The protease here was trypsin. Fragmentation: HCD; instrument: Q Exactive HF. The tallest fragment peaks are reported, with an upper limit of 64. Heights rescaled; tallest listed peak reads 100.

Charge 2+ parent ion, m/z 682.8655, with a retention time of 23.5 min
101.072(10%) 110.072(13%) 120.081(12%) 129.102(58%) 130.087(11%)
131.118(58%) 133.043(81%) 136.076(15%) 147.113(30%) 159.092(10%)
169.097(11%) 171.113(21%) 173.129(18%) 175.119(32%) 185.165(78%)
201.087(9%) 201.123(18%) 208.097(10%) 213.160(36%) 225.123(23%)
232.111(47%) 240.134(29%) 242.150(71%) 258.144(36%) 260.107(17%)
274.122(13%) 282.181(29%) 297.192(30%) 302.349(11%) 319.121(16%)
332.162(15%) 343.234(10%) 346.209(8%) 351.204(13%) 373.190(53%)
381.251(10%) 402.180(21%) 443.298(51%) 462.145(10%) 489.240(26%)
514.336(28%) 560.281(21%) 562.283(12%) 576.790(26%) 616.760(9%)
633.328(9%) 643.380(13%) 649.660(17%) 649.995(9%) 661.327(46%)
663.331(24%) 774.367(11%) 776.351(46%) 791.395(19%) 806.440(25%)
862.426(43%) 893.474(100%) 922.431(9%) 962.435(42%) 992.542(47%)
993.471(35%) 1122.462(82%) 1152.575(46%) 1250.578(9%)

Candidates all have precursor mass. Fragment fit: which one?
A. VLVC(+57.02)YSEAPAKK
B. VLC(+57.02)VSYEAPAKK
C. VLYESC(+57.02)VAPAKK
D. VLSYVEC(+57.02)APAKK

B, i.e. VLC(+57.02)VSYEAPAKK. Compare the matched b and y ions: 10 for A, 13 for B, 8 for C and 8 for D.

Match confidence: 0.99
What each peak is:
- y(1), 147.113
- y(4), 443.298
- y(5), 514.336
- y(6), 643.380
- y(7), 806.440
- y(8), 893.474
- y(9), 992.542
- y(10), 1152.575
- y(10)++, 576.790
- y(11)++, 633.328
- b(2), 213.160
- b(3), 373.190
- b(8), 922.431
- y(1)-H2O, 129.102
- y(1)-NH3, 130.087
- a(2), 185.165
- internal APA, 240.134
- internal PAK, 297.192
- immonium C(cam), 133.043
- immonium Y, 136.076
Looks chimeric with: LQC(+57.02)WDTAGQER [z=2] - y(1) 175.119, b(2) 242.150, b(3) 402.180, y(4) 489.240, y(5) 560.281, y(6) 661.327, y(7) 776.351, y(8) 962.435, y(9) 1122.462